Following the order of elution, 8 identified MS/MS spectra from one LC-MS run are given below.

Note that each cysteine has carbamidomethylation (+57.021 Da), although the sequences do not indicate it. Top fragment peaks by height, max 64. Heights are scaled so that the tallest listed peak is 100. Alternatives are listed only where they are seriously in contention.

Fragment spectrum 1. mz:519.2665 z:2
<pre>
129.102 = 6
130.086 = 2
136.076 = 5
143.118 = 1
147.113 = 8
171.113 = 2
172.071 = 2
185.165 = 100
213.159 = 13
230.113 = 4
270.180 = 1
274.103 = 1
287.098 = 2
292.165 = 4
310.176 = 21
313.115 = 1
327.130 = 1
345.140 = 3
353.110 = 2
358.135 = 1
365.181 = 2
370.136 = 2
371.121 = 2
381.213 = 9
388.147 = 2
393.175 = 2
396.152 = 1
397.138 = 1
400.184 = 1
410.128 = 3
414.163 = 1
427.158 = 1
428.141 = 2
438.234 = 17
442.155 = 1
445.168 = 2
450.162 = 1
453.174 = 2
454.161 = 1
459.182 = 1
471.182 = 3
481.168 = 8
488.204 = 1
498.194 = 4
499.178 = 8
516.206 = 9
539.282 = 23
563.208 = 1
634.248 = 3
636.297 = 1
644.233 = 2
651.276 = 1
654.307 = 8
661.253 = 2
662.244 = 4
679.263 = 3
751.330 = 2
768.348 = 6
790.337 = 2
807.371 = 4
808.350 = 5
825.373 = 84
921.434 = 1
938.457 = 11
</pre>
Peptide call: VIGNDTGAYK
Est. probability: 99%
Alternatives: none
Fragment assignments: {"y(1)": 147.113, "y(2)": 310.176, "y(3)": 381.213, "y(4)": 438.234, "y(5)": 539.282, "y(6)": 654.307, "y(7)": 768.348, "y(8)": 825.373, "y(9)": 938.457, "b(2)": 213.159, "b(3)": 270.180, "y(1)-H2O": 129.102, "y(1)-NH3": 130.086, "y(2)-H2O": 292.165, "y(6)-H2O": 636.297, "y(7)-NH3": 751.330, "y(8)-NH3": 808.350, "y(9)-NH3": 921.434, "a(2)": 185.165, "internal IG-CO": 143.118, "internal IG": 171.113, "internal GN": 172.071, "internal TGA": 230.113, "internal DTG": 274.103, "internal GND": 287.098, "internal DTGA": 345.140, "internal GNDT": 388.147, "internal TGAY": 393.175, "internal IGND": 400.184, "imm. Y": 136.076}

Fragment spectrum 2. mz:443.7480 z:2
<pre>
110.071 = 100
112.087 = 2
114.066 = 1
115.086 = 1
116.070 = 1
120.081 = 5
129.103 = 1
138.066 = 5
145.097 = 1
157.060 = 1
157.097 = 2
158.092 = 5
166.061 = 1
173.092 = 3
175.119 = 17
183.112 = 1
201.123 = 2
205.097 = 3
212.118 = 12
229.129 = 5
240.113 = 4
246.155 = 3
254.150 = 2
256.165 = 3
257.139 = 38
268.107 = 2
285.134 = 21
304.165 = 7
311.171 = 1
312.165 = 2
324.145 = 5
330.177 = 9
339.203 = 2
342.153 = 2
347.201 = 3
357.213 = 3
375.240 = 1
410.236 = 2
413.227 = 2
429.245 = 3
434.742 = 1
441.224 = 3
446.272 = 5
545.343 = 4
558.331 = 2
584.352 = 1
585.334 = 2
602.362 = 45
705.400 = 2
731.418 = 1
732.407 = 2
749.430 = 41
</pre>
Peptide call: HFGVVTAR
Est. probability: 99%
Alternatives: none
Fragment assignments: {"y(1)": 175.119, "y(2)": 246.155, "y(3)": 347.201, "y(4)": 446.272, "y(5)": 545.343, "y(6)": 602.362, "y(7)": 749.430, "b(2)": 285.134, "b(3)": 342.153, "b(4)": 441.224, "y(1)-NH3": 158.092, "y(2)-NH3": 229.129, "y(3)-NH3": 330.177, "y(4)-NH3": 429.245, "y(6)-H2O": 584.352, "y(6)-NH3": 585.334, "y(7)-H2O": 731.418, "y(7)-NH3": 732.407, "b(3)-H2O": 324.145, "b(6)-H2O^2+": 312.165, "a(2)": 257.139, "a(4)": 413.227, "p-H2O^2+": 434.742, "internal GV-CO": 129.103, "internal TA-CO": 145.097, "internal GV": 157.097, "internal TA": 173.092, "internal VT-H2O": 183.112, "internal VT": 201.123, "internal FG": 205.097, "internal GVV": 256.165, "internal FGV": 304.165, "internal GVVT": 357.213, "imm. H": 110.071, "imm. R-NH3": 112.087, "imm. F": 120.081}

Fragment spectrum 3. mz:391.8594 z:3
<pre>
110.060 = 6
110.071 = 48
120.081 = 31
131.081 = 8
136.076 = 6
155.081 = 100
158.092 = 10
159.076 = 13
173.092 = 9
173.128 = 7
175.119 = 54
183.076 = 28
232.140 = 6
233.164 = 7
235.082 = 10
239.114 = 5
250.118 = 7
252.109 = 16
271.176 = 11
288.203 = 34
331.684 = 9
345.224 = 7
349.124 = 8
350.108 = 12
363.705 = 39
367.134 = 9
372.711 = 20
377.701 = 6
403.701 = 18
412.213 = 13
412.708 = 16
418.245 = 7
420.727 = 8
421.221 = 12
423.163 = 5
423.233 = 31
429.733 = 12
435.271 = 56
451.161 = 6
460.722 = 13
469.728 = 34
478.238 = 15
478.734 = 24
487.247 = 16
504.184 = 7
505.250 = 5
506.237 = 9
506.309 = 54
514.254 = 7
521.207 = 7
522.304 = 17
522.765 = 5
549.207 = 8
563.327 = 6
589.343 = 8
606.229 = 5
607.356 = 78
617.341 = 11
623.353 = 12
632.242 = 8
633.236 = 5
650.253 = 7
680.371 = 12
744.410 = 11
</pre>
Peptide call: EADNHTAFIR
Est. probability: 99%
Alternatives: none
Fragment assignments: {"y(1)": 175.119, "y(2)": 288.203, "y(3)": 435.271, "y(4)": 506.309, "y(5)": 607.356, "y(6)": 744.410, "y(6)^2+": 372.711, "y(7)^2+": 429.733, "y(8)^2+": 487.247, "y(9)^2+": 522.765, "y(1)-NH3": 158.092, "y(2)-NH3": 271.176, "y(3)-NH3": 418.245, "y(5)-H2O": 589.343, "y(6)-H2O^2+": 363.705, "y(7)-H2O^2+": 420.727, "y(7)-NH3^2+": 421.221, "y(8)-H2O^2+": 478.238, "y(8)-NH3^2+": 478.734, "y(9)-NH3^2+": 514.254, "b(2)-H2O": 183.076, "b(5)-H2O": 549.207, "b(6)-H2O": 650.253, "a(2)": 173.092, "internal HT": 239.114, "internal NH": 252.109, "internal DNH": 367.134, "imm. H": 110.071, "imm. F": 120.081}

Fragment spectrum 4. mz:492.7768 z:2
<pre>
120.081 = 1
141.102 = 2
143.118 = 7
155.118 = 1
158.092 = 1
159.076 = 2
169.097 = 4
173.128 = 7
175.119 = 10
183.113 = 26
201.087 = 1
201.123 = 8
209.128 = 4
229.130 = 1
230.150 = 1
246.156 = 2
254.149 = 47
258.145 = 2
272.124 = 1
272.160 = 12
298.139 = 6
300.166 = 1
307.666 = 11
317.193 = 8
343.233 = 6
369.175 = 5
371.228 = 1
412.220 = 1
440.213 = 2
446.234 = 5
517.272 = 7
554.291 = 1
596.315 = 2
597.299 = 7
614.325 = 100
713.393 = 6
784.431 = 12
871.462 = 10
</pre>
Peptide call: LSAVPAEAAR
Est. probability: 99%
Alternatives: none
Fragment assignments: {"y(1)": 175.119, "y(2)": 246.156, "y(3)": 317.193, "y(4)": 446.234, "y(5)": 517.272, "y(6)": 614.325, "y(6)^2+": 307.666, "y(7)": 713.393, "y(8)": 784.431, "y(9)": 871.462, "b(2)": 201.123, "b(3)": 272.160, "b(4)": 371.228, "y(1)-NH3": 158.092, "y(2)-NH3": 229.130, "y(3)-NH3": 300.166, "y(6)-H2O": 596.315, "y(6)-NH3": 597.299, "b(2)-H2O": 183.113, "b(3)-H2O": 254.149, "a(2)": 173.128, "a(4)": 343.233, "internal PA-CO": 141.102, "internal SA": 159.076, "internal PA": 169.097, "internal AE": 201.087, "internal SAV": 258.145, "internal AEA": 272.124, "internal PAE": 298.139, "internal PAEA": 369.175, "internal PAEAA": 440.213}

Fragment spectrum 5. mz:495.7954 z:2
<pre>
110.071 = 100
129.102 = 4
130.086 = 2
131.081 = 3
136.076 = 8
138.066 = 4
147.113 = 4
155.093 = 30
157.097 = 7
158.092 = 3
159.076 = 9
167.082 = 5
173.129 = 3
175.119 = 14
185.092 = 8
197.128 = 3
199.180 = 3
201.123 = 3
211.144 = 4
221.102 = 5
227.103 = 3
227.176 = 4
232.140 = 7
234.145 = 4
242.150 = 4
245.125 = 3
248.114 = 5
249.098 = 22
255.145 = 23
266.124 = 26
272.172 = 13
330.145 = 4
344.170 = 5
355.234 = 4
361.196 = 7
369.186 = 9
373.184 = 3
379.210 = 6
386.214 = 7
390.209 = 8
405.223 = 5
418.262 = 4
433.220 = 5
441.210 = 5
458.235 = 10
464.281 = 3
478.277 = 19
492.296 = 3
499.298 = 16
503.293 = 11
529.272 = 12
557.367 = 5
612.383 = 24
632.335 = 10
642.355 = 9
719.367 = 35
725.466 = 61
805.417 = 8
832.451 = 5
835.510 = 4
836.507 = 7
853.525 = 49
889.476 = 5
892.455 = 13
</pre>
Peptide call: HQLIINPR
Est. probability: 99%
Alternatives: none
Fragment assignments: {"y(1)": 175.119, "y(2)": 272.172, "y(3)": 386.214, "y(4)": 499.298, "y(5)": 612.383, "y(6)": 725.466, "y(7)": 853.525, "b(2)": 266.124, "b(3)": 379.210, "b(4)": 492.296, "y(1)-NH3": 158.092, "y(2)-NH3": 255.145, "y(3)-NH3": 369.186, "b(2)-H2O": 248.114, "b(2)-NH3": 249.098, "b(3)-H2O": 361.196, "internal LI-CO": 199.180, "internal LI": 227.176, "internal QL": 242.150, "internal QLI": 355.234, "imm. H": 110.071}

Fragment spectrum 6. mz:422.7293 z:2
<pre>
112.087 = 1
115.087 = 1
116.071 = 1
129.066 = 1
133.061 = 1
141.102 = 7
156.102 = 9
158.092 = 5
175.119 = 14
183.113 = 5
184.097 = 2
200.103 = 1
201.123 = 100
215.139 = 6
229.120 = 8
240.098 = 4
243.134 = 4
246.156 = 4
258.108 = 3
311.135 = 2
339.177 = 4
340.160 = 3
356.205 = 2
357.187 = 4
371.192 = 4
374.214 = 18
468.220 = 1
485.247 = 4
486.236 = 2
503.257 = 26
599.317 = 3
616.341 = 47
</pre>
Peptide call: DILEQAR
Est. probability: 99%
Alternatives: none
Fragment assignments: {"y(1)": 175.119, "y(2)": 246.156, "y(3)": 374.214, "y(4)": 503.257, "y(5)": 616.341, "b(2)": 229.120, "y(1)-NH3": 158.092, "y(3)-H2O": 356.205, "y(3)-NH3": 357.187, "y(4)-H2O": 485.247, "y(5)-NH3": 599.317, "a(2)": 201.123, "internal QA": 200.103, "internal LE-CO": 215.139, "internal EQ-H2O": 240.098, "internal LE": 243.134, "internal EQ": 258.108, "internal LEQ": 371.192, "imm. R-NH3": 112.087}

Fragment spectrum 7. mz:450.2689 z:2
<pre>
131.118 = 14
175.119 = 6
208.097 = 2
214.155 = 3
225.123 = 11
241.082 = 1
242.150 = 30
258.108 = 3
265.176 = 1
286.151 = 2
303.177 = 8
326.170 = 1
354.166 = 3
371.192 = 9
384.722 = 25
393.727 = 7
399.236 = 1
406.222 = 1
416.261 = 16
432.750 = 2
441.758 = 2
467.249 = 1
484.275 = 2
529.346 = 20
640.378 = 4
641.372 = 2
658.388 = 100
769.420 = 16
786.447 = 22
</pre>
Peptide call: IQEILQR
Est. probability: 99%
Alternatives: none
Fragment assignments: {"y(1)": 175.119, "y(2)": 303.177, "y(3)": 416.261, "y(4)": 529.346, "y(4)^2+": 265.176, "y(5)": 658.388, "y(6)": 786.447, "y(6)^2+": 393.727, "b(2)": 242.150, "b(3)": 371.192, "b(4)": 484.275, "y(2)-NH3": 286.151, "y(3)-NH3": 399.236, "y(5)-H2O": 640.378, "y(6)-NH3": 769.420, "y(6)-H2O^2+": 384.722, "b(2)-NH3": 225.123, "b(3)-NH3": 354.166, "b(4)-NH3": 467.249, "a(2)": 214.155, "p-NH3^2+": 441.758, "internal QE": 258.108}

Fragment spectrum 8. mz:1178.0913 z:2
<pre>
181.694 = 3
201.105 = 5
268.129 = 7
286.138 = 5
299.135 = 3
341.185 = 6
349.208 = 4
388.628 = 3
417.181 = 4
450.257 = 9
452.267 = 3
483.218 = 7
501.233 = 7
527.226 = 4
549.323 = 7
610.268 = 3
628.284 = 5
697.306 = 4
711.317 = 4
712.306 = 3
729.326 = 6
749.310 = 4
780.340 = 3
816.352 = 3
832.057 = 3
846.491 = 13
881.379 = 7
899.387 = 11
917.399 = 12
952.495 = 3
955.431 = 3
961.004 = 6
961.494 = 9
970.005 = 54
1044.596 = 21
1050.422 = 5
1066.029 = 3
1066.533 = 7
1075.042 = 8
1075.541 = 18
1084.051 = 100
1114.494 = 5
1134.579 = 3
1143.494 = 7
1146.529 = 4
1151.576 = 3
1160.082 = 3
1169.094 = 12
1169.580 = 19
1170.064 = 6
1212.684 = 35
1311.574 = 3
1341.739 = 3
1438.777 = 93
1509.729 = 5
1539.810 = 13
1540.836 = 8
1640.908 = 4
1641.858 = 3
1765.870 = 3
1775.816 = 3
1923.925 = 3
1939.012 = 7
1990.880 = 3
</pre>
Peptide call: STPMPSNTTPEPAPTPTVVTTTK
Est. probability: 99%
Alternatives: none
Fragment assignments: {"y(3)": 349.208, "y(4)": 450.257, "y(5)": 549.323, "y(8)": 846.491, "y(10)": 1044.596, "y(12)": 1212.684, "y(13)": 1341.739, "y(14)": 1438.777, "y(15)": 1539.810, "y(19)": 1939.012, "y(19)^2+": 970.005, "y(21)^2+": 1084.051, "y(22)^2+": 1134.579, "b(3)": 286.138, "b(4)": 417.181, "b(8)": 816.352, "b(9)": 917.399, "b(11)": 1143.494, "b(13)": 1311.574, "y(19)-H2O^2+": 961.004, "y(19)-NH3^2+": 961.494, "y(21)-H2O^2+": 1075.042, "y(21)-NH3^2+": 1075.541, "b(3)-H2O": 268.129, "b(7)-H2O": 697.306, "b(9)-H2O": 899.387, "p-H2O^2+": 1169.094, "p-NH3^2+": 1169.580, "internal PSN": 299.135, "internal PSNTT": 501.233, "internal PMPSN": 527.226}

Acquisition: Sample conditions: run type: standard. Fragmentation | HCD. The sample consists of synthetic peptides.